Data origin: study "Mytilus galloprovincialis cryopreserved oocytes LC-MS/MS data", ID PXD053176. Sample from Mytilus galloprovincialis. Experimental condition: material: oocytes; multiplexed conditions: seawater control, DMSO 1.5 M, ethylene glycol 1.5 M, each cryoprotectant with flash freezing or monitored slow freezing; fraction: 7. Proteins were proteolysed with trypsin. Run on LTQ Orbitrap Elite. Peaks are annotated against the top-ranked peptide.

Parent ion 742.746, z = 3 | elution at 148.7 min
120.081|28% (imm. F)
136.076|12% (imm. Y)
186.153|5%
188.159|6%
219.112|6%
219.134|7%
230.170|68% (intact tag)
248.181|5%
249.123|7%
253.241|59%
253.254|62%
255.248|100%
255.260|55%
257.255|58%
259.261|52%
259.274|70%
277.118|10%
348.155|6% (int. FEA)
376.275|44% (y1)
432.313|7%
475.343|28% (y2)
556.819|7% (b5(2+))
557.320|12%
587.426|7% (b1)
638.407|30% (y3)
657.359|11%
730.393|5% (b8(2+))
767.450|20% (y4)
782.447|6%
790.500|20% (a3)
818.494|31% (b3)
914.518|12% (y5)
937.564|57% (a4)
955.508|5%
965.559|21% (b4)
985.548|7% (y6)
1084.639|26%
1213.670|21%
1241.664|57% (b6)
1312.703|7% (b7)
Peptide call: [+229.1629]-K[+229.1629]AC[+57.0215]FFEAFEYVK[+229.1629]
Confidence: 99%
Modified residues: a TMT 6/10/11-plex tag on the N-terminus, a TMT 6/10/11-plex tag on K1, carbamidomethylation on C3 and a TMT 6/10/11-plex tag on K12
Bond coverage: 10 of 11
Measured neutral mass: 2225.216 Da
Order not shown by the fragments: A2-C3